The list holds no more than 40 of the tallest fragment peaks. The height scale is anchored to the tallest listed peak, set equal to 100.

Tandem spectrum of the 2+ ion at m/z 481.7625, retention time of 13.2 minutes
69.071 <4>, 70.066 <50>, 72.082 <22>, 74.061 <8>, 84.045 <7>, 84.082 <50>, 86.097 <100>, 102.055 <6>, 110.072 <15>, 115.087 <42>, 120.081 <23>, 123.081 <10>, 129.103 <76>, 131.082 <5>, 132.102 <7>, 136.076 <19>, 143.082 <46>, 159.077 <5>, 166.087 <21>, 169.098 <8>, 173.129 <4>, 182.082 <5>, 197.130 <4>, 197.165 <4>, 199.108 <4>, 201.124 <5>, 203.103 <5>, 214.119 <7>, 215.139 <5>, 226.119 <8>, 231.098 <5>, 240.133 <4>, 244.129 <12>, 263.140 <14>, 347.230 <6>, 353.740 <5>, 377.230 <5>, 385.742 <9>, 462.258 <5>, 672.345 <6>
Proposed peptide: AAASSLDKSL [0.99]
Formula: C40H71N11O16
Error: +2.5 ppm
Intensity explained: 41%
Precursor neutral mass: 961.510 Da
Order taken from the database: S4-L6, K8-S9
Ion assignments:
| m/z | ion |
|---|---|
| 84.082 | Imm-K-NH3 |
| 86.097 | Imm-L/I |
| 115.087 | a_2+ |
| 132.102 | y_1+ |
| 143.082 | b_2+ |
| 201.124 | y_2-H2O+ |
| 214.119 | b_3+ |
| 347.230 | y_3+ |
| 462.258 | y_4+ |

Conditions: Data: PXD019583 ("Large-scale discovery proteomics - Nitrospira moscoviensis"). The sample material stems from Nitrospira moscoviensis. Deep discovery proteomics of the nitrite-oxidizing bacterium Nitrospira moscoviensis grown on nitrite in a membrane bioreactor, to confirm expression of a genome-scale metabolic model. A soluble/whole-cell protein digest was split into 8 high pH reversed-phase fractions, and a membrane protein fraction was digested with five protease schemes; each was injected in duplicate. Recorded for this sample: strain: M-1; genome: NZ_CP011801.1; material: cells; medium: NOB mineral salts medium with nitrite; setting: membrane bioreactor, steady state; extract: membrane protein fraction (DDM solubilised). Proteolytic enzyme: chymotrypsin. The instrument was Q Exactive.